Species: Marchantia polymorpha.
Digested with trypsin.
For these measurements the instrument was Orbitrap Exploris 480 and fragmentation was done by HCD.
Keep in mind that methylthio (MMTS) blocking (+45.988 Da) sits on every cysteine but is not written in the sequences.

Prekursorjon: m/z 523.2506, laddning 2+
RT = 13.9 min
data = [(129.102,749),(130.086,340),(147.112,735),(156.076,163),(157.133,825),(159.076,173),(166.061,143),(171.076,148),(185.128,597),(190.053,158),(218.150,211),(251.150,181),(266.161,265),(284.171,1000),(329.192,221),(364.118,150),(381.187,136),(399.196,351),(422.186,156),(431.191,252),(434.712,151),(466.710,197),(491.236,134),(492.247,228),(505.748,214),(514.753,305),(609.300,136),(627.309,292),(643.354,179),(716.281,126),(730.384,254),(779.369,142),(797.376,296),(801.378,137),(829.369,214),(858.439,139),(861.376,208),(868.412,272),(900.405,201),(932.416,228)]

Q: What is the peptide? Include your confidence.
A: IASM[Oxidation]EVN[Deamidated]HK
Conf.: very high, 99%
Other contenders: none

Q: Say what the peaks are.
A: [(129.102, "y1-H2O+"), (130.086, "y1-NH3+"), (147.112, "y1+"), (157.133, "a2+"), (159.076, "internal AS"), (185.128, "b2+"), (266.161, "y2-H2O+"), (284.171, "y2+"), (364.118, "internal SM[Oxidation]E"), (381.187, "y3-H2O+"), (399.196, "y3+"), (422.186, "y7-H2O++"), (431.191, "y7++"), (434.712, "y8-CH4SO++"), (466.710, "y8++"), (609.300, "y5-H2O+"), (627.309, "y5+"), (797.376, "y7-CH4SO+"), (861.376, "y7+"), (868.412, "y8-CH4SO+"), (932.416, "y8+")]

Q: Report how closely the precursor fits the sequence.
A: theoretical_mz=523.2528; error=-4.2 ppm.

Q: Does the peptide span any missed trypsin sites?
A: Missed cleavages: none.

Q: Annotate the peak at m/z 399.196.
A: For m/z 399.196, the assignment is y3+: the last 3 residues (NHK), charge 1+.